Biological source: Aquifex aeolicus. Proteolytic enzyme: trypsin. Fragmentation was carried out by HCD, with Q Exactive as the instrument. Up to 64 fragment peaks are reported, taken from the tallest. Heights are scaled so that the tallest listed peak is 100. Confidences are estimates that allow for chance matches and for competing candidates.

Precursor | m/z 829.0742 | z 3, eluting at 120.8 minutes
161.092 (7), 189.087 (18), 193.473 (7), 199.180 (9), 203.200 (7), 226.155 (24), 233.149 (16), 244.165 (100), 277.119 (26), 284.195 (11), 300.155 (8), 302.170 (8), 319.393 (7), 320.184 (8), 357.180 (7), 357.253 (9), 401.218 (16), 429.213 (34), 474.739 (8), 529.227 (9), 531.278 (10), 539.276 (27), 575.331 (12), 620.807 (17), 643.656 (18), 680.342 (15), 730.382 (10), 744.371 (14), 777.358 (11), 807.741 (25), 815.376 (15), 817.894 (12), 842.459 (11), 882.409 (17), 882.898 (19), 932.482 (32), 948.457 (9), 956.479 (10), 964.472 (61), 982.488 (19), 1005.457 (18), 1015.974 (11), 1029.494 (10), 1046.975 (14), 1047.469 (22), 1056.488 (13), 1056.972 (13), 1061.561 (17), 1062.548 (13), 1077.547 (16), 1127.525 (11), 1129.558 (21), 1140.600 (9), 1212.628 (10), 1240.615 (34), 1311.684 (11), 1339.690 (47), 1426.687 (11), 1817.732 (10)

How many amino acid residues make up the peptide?
A total of 21 residues.

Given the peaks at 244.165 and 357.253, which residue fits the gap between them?
The difference is 113.088, which corresponds to leucine or isoleucine (L/I), residue mass 113.084.

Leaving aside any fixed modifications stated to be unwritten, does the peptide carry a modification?
Yes, report cyclisation to pyroglutamate on the N-terminus and oxidation on M14.

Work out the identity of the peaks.
y2 at 244.17; y3 at 357.25; y9 at 1127.53; y16++ at 964.47; b4 at 429.21; b8 at 948.46; b8++ at 474.74; b9 at 1061.56; b9++ at 531.28; b13++ at 744.37; b14++ at 817.89; b15++ at 882.41; y2-H2O at 226.16; y16-CH4SO++ at 932.48; b10-H2O at 1140.60; b11-NH3 at 1212.63; b17-H2O++ at 1005.46; b18-NH3++ at 1056.49; a4 at 401.22; precursor-CH4SO+++ at 807.74

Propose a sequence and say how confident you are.
[Gln->pyro-Glu]-QGIFEPHRLPAEEM[Oxidation]EYTTLPK, probability 0.99

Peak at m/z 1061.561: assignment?
m/z 1061.561, ion b9, the first 9 residues (QGIFEPHRL), charge 1+.

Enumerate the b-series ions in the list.
b4, b8, b9, b13, b14 and b15.